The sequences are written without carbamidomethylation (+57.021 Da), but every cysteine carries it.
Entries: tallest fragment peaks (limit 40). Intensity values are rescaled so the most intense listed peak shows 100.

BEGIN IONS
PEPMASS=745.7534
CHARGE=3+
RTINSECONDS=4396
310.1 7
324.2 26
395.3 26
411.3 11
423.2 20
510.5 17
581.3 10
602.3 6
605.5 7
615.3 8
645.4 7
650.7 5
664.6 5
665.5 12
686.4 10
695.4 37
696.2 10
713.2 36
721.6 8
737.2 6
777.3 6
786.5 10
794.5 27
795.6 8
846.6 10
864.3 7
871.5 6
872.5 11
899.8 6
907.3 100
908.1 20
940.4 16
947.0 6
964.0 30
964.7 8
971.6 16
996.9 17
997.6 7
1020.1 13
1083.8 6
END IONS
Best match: VPILPHDAWLEGLVNAVVHR
Est. probability: 99%
Lower-ranked matches: none in contention
PTMs: none
Calculated mass: 2234.2324 Da
Intensity explained: 60%
Backbone bonds with an ion: 9 of 19
From protein: Divergent AAA domain-containing protein (H641_09937, U1F676)
Measured neutral mass: 2234.238 Da
Peaks accounted for: 411.3 y3; 510.5 y4; 581.3 y5; 695.4 y6; 794.5 y7; 907.3 y16++; 964.0 y17++; 1020.1 y18++; 713.2 y19+++; 310.1 b3; 423.2 b4; 721.6 b13++; 395.3 a4; 696.2 y6 isotope; 795.6 y7 isotope

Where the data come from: Organism(s): Cutibacterium granulosum DSM 20700. Cleavage enzyme: trypsin. The spectra come from Orbitrap Fusion Lumos, and fragmentation was by CID. MS2 resolution: low (0.5 m/z tolerance).